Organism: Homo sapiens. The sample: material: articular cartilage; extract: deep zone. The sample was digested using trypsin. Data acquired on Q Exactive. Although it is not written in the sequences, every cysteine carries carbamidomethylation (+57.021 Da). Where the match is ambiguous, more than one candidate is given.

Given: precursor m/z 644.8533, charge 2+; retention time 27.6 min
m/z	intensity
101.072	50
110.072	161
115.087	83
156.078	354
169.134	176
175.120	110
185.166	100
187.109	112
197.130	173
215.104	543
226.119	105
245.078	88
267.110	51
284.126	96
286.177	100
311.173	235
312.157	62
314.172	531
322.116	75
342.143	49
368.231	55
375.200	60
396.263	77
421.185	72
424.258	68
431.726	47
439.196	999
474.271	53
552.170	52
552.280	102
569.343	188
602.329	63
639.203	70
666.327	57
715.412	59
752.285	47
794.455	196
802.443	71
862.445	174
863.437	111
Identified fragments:
| m/z | ion |
|---|---|
| 156.078 | y1 +H |
| 342.143 | y3 +GE |
| 439.196 | y4 +P |
| 552.280 | y5 +L |
| 666.327 | y6 +N |
| 862.445 | y8 +PV |
| 431.726 | y8++ |
| 215.104 | b2 +VD |
| 314.172 | b3 +V |
| 267.110 | y2-H2O |
| 421.185 | y4-H2O |
| 187.109 | a2 |
| 286.177 | a3 |
| 169.134 | internal PV-CO |
| 197.130 | internal PV |
| 284.126 | internal PGE |
| 311.173 | internal PVN |
| 424.258 | internal IPVN |
| 110.072 | imm H |
Putative IDs: {"VDVIPVNLPGEH": "confident"}
PTMs: none
Molecular formula: C58H93N15O18
Monoisotopic mass: 1287.6823 Da
Intensity explained: 70%
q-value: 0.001
From protein: Fibronectin (FN1, P02751)
Organism: Homo sapiens
Measured neutral mass: 1287.692 Da
Order not shown by the fragments: V1-D2, P5-V6, G10-E11